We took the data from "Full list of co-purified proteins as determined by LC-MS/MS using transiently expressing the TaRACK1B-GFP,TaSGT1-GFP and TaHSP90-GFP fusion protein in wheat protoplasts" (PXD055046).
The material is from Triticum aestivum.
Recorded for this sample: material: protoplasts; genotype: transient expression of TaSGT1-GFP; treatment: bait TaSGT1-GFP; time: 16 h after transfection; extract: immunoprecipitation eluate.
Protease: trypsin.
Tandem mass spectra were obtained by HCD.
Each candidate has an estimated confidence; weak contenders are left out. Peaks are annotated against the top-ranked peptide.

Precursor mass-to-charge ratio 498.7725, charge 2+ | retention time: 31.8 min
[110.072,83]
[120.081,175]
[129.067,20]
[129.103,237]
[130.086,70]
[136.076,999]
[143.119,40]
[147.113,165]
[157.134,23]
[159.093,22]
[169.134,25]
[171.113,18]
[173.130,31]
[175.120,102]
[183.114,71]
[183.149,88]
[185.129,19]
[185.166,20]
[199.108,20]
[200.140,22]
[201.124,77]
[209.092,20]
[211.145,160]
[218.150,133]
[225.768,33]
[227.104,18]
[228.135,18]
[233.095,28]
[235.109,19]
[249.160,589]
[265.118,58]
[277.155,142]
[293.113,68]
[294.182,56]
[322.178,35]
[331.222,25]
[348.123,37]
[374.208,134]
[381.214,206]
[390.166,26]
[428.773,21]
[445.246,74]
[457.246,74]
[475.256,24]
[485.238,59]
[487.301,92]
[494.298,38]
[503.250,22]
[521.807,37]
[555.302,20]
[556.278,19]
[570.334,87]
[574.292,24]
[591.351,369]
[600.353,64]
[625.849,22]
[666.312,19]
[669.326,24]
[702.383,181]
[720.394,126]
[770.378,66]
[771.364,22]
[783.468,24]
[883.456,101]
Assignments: y1 at 147.113 | y2 at 218.150 | y3 at 381.214 | y4 at 494.298 | y5 at 591.351 | y6 at 720.394 | y7 at 883.456 | b2 at 277.155 | b4 at 503.250 | y1-H2O at 129.103 | y1-NH3 at 130.086 | y2-H2O at 200.140 | y2-NH3 at 201.124 | y6-H2O at 702.383 | b4-H2O at 485.238 | a2 at 249.160 | a4 at 475.256 | int(PL-CO) at 183.149 | int(EP-CO) at 199.108 | int(EP-H2O) at 209.092 | int(PL) at 211.145 | int(EP) at 227.104 | int(YA) at 235.109 | int(YE-CO) at 265.118 | int(YE) at 293.113 | int(PLY) at 374.208 | int(YEP) at 390.166 | int(PLYA) at 445.246 | immonium Y at 136.076
Possible identities: {"LYEPLYAK": "99%"}
Mods: none; Formula: C49H73N9O13; Theoretical neutral mass: 995.5328 Da; Precursor error: -2.3 ppm; Matched intensity: 74%; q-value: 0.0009; Order not fixed by the main ion series: none